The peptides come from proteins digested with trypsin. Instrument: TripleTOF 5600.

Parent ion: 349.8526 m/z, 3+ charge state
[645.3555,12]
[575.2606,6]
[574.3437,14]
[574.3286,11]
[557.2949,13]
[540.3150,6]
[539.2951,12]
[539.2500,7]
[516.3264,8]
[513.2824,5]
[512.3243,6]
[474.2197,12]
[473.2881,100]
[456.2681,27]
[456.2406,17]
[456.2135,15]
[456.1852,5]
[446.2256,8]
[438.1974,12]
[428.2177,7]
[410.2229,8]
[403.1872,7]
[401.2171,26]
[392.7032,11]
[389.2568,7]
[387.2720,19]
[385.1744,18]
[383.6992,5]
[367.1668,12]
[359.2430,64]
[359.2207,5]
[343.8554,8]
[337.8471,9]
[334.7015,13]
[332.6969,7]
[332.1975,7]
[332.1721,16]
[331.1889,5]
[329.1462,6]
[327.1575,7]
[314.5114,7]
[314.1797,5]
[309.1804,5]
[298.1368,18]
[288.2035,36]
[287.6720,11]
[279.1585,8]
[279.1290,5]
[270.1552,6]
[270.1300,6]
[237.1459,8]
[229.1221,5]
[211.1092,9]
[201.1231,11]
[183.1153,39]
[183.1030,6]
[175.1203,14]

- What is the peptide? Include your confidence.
    EVSSATNALR | 99%

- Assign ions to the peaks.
  175.1203 = y1+; 288.2035 = y2+; 359.2430 = y3+; 473.2881 = y4+; 237.1459 = y4++; 574.3286 = y5+; 287.6720 = y5++; 645.3555 = y6+; 410.2229 = y8++; 229.1221 = b2+; 403.1872 = b4+; 474.2197 = b5+; 575.2606 = b6+; 456.2681 = y4-NH3+; 557.2949 = y5-NH3+; 279.1585 = y5-NH3++; 314.1797 = y6-H2O++; 401.2171 = y8-H2O++; 211.1092 = b2-H2O+; 298.1368 = b3-H2O+; 385.1744 = b4-H2O+; 456.2135 = b5-H2O+; 201.1231 = a2+; 446.2256 = a5+; 343.8554 = precursor-H2O+++

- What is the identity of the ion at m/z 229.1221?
  The identity of the m/z 229.1221 peak is b2+: the first 2 residues (EV), charge 1+.

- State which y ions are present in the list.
  y1, y2, y3, y4, y5, y6 and y8.